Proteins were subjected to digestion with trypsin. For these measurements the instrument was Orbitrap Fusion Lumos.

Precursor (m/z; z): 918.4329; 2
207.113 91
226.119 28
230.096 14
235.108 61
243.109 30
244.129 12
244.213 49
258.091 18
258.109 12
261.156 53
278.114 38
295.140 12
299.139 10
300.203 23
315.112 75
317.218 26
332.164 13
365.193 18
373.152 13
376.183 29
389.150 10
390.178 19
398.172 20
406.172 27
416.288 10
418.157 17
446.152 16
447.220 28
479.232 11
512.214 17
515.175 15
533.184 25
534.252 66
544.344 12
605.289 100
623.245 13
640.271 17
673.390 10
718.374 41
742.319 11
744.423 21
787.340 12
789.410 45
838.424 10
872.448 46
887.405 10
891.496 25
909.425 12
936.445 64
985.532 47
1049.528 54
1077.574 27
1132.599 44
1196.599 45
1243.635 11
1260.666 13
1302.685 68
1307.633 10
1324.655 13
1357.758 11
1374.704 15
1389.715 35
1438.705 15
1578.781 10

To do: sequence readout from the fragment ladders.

Given a precursor m/z of 918.4329 and a charge of 2+, the neutral mass equals 1834.851 Da.

y ladder (C-terminus first), start = water + proton (19.018):
y2 261.156: +242.138 = a gap that fits E + L/I, or K + N (order open)
y3 376.183: +115.027 = D
y4 447.220: +71.037 = A
y5 534.252: +87.032 = S
y6 605.289: +71.037 = A
y7 718.374: +113.085 = L/I
y8 789.410: +71.036 = A
y9 936.445: +147.035 = M(+15.99)
y10 1049.528: +113.083 = L/I
y11 1196.599: +147.071 = F
y12 1324.655: +128.056 = Q
y13 1438.705: +114.050 = N
Taking the last y ion from MH+ leaves 397.15 = a gap that this step does not resolve

b series | from N-terminus | start H+ (1.007):
b2 235.108: +234.101 = a gap that fits A + Y, or F + S, or H + P (order open)
b3 398.172: +163.064 = Y
b4 512.214: +114.042 = N
b5 640.271: +128.057 = Q
b6 787.340: +147.069 = F

What the steps support is <gap 234.101>YNQFLM(ox)ALASAD<gap 242.138>; they leave the rest open. L is written for L/I.

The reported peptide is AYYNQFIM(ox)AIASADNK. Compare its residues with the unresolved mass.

AY accounts for the 234.101 gap (calc. 234.100).
NK accounts for the 242.138 gap (calc. 242.138).
Total: 1834.856 Da calculated, 1834.851 Da from the precursor.

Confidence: near certain
Ion assignments: 207.113 a2, 235.108 b2, 243.109 int(NQ), 244.129 y2-NH3, 261.156 y2, 278.114 int(YN), 332.164 int(IM(ox)A), 376.183 y3, 390.178 int(NQF), 398.172 b3, 406.172 int(YNQ), 447.220 y4, 479.232 int(FIM(ox)A), 512.214 b4, 534.252 y5, 605.289 y6, 623.245 b5-NH3, 640.271 b5, 718.374 y7, 787.340 b6, 789.410 y8, 872.448 y9-CH4SO, 909.425 precursor-H2O²⁺, 936.445 y9, 985.532 y10-CH4SO, 1049.528 y10, 1132.599 y11-CH4SO, 1196.599 y11, 1260.666 y12-CH4SO, 1307.633 y12-NH3, 1324.655 y12, 1374.704 y13-CH4SO, 1438.705 y13
Further peaks fit a co-eluting peptide: C(cam)PGMSPQWFAEQVGIK (2+, m/z 917.93): 258.091 b2, 315.112 b3, 317.218 y3, 416.288 y4, 446.152 b4, 533.184 b5, 544.344 y5, 673.390 y6, 744.423 y7, 891.496 y8, 1077.574 y9, 1302.685 y11, 1389.715 y12